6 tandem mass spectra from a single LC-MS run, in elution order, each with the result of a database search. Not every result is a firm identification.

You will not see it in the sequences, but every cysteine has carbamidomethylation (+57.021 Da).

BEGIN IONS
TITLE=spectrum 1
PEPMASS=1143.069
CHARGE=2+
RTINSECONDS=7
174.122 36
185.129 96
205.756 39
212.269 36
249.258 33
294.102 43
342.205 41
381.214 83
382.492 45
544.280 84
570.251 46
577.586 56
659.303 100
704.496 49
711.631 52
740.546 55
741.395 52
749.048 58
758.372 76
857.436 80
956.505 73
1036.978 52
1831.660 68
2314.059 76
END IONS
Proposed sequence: ALVGQDSSLENQSVVVDYSFK
Estimated confidence: good
Not ruled out: nothing close
Cleavages seen: 7 of 20 | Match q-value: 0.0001 | Protein match: DNA-directed RNA polymerase subunit alpha (rpoA, P56001) | Stretches of unproven order: A1-L2, V3-S8, L9-S13, S19-K21
Peak annotations:
y3 +SFK	381.214
y4 +Y	544.280
y5 +D	659.303
y7 +VV	857.436
y8 +V	956.505
b2 +AL	185.129
b8	758.372

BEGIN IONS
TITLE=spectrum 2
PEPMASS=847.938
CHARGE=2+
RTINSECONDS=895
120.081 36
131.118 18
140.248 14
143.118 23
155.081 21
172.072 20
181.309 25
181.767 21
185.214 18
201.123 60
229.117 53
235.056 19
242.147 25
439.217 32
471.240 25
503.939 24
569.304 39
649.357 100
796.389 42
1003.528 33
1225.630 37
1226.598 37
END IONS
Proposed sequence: DILQASSALM(+15.99)PLYEK
Estimated confidence: good
Not ruled out: nothing close
Cleavages seen: 4 of 14 | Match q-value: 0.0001 | Protein match: Transaldolase (tal, P56108) | Stretches of unproven order: D1-I2, L3-L9, P11-L12, Y13-K15
Peak annotations:
y3 +YEK	439.217
y5 +PL	649.357
y6 +M(+15.99)	796.389
b2 +DI	229.117
a2	201.123
int(LQ)	242.147

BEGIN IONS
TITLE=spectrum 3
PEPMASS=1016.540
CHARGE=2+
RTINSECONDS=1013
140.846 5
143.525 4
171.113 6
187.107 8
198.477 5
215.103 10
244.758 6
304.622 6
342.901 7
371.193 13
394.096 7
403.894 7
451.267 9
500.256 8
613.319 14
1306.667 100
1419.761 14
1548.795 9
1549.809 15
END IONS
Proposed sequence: DVVGIEIPNSQSQTIYLR
Estimated confidence: good
Not ruled out: nothing close
Cleavages seen: 6 of 17 | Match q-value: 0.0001 | Stretches of unproven order: D1-V2, V3-G4, P8-I15, Y16-R18
Peak annotations:
y3 +YLR	451.267
y11	1306.667
y12 +I	1419.761
y13 +E	1548.795
b2 +DV	215.103
b4 +VG	371.193
b6 +IE	613.319
a2	187.107
int(GI)	171.113
y13+i	1549.809

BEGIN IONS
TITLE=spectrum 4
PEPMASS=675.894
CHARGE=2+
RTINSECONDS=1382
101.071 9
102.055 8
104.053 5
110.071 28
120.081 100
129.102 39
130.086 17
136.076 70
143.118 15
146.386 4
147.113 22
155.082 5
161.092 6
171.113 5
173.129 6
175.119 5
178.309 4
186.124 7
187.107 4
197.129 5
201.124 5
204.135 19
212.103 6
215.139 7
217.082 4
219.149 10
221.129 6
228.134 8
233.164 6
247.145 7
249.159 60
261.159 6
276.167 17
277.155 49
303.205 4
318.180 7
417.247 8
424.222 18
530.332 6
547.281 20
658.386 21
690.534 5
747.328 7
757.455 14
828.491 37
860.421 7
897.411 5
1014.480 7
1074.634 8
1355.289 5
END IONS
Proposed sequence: LYFVAVGALNVGK
Estimated confidence: firm
Not ruled out: nothing close
Cleavages seen: 10 of 12 | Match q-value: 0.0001 | Protein match: Phosphatidylserine decarboxylase proenzyme (psd, O25911) | Stretches of unproven order: L1-Y2, G7-A8
Peak annotations:
y1 +K	147.113
y2 +G	204.135
y3 +V	303.205
y4 +N	417.247
y5 +L	530.332
y7 +GA	658.386
y8 +V	757.455
y9 +A	828.491
y11 +FV	1074.634
b2 +LY	277.155
b3 +F	424.222
y1-H2O	129.102
y1-NH3	130.086
y2-H2O	186.124
y2-NH3	187.107
a2	249.159
int(VA-CO)	143.118
int(VA)	171.113
int(FV-CO)	219.149
int(LN)	228.134
int(FV)	247.145
int(FVA)	318.180
immonium F	120.081
immonium Y	136.076

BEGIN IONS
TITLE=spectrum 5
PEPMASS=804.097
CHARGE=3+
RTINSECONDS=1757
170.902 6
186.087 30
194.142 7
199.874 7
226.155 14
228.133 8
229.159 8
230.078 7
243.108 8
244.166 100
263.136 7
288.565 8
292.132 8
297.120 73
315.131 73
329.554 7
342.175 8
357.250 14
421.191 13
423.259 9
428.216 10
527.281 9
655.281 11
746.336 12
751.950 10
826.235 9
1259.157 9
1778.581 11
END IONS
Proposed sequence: EGQIVGFAHGFSVHFNQVVLPK
Estimated confidence: speculative
Not ruled out: EGQIVGFAHGFSVHFNQVVIPK (speculative)
The sequence fits with Ile and with Leu.
Peak annotations for the leading candidate:
y2 +PK	244.166
y3 +L	357.250
b3 +EGQ	315.131
b4 +I	428.216
b5 +V	527.281
y2-H2O	226.155
b3-H2O	297.120
int(GQ)	186.087
int(QV)	228.133
int(NQ)	243.108
int(GFS)	292.132

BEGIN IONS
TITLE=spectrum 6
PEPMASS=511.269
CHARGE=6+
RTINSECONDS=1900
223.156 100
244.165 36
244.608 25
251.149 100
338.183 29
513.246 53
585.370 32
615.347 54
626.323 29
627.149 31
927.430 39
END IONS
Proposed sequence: HIFDLHADIQHSILHDLNNTLENKPK
Estimated confidence: tentative
Not ruled out: nothing close
Peak annotations:
y2 +PK	244.165
y5 +ENK	615.347
b2 +HI	251.149
b4 +FD	513.246
b5 +L	626.323
a2	223.156
int(HSI)	338.183

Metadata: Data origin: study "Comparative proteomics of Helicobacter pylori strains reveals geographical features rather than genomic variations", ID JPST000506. Sample conditions: organism: Helicobacter pylori. For digestion, trypsin was used.